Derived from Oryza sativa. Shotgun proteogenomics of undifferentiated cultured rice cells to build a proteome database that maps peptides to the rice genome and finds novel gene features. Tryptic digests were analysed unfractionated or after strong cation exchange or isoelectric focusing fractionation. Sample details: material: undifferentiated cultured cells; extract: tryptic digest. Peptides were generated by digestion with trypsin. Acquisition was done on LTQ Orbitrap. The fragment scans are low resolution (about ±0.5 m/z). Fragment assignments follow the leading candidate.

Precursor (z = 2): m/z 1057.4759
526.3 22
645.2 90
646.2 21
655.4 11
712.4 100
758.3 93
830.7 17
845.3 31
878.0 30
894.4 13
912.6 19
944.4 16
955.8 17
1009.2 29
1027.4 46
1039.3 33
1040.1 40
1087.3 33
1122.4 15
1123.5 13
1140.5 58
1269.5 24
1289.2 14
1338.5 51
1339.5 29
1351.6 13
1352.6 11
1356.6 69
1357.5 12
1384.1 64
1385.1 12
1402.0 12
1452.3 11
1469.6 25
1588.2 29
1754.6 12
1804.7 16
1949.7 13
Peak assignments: 526.3 = y4+; 655.4 = y5+ +E; 712.4 = y6+ +G; 1027.4 = y9+ +DSL; 1140.5 = y10+ +L; 1269.5 = y11+ +E; 1356.6 = y12+ +S; 1469.6 = y13+ +I; 645.2 = b6+; 758.3 = b7+ +I; 845.3 = b8+ +S; 1087.3 = b10+ +EL; 1804.7 = b17+; 894.4 = y8-H2O+; 1949.7 = b18-H2O+; 646.2 = b6+ 13C; 1357.5 = y12+ 13C
Candidates:
1) (pyro)-QAFDEAISELDSLGEESYK, 99%
PTMs: cyclisation to pyroglutamate on the N-terminus
Monoisotopic mass: 2112.9375 Da
Error: -0.1 ppm
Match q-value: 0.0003
Source protein: 14-3-3-like protein GF14-D (GF14D, Q2R2W2)
Location: 207-225
Measured neutral mass: 2112.937 Da
Order taken from the database: Q1-A6, D11-L13, E16-S17, Y18-K19